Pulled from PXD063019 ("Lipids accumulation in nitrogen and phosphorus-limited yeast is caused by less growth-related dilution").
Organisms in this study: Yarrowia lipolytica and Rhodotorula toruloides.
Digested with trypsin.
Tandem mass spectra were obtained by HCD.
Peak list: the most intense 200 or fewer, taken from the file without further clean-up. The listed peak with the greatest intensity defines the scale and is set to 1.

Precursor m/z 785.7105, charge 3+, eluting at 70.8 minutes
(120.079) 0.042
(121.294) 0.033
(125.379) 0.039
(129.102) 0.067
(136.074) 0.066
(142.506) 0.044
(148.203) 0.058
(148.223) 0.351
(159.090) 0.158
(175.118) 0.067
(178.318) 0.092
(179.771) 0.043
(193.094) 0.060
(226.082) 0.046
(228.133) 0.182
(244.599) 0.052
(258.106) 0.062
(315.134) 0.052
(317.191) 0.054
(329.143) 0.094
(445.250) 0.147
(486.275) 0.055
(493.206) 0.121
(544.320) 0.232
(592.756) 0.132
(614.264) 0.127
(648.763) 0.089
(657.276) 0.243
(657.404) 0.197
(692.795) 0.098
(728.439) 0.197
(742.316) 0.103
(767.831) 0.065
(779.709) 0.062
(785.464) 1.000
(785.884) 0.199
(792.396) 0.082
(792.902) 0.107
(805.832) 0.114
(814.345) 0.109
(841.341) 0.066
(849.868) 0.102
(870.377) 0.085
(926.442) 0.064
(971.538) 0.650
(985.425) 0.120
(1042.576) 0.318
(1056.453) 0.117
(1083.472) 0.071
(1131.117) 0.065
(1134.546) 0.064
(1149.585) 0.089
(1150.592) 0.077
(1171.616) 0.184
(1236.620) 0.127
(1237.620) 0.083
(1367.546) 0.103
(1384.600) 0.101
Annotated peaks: 175.118 [y1], 317.191 [y3], 445.250 [y4], 544.320 [y5], 657.404 [y6], 728.439 [y7], 971.538 [y9], 486.275 [y9 2+], 1042.576 [y10], 1171.616 [y11], 614.264 [b6], 742.316 [b7], 870.377 [b8], 985.425 [b9], 493.206 [b9 2+], 1056.453 [b10], 592.756 [b11 2+], 657.276 [b12 2+], 1384.600 [b13], 692.795 [b13 2+], 814.345 [b15 2+], 849.868 [b16 2+], 648.763 [b12-NH3 2+], 1367.546 [b13-NH3], 805.832 [b15-NH3 2+], 841.341 [b16-NH3 2+], 779.709 [precursor-H2O 3+], 228.133 [int(VQ)], 258.106 [int(QE)], 329.143 [int(AQE)], 136.074 [immonium Y], 159.090 [immonium W]
Ranked matches:
  QHGGYAQQDAQEAWGAIVQAAR: confident, 98%
PTMs: none
Molecular formula: C101H151N33O33
Theoretical neutral mass: 2354.1152 Da
Precursor mass error: -2.3 ppm
Matched intensity: 60%
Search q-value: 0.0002
Precursor neutral mass: 2354.110 Da
Order taken from the database: Q1-A6, W14-G15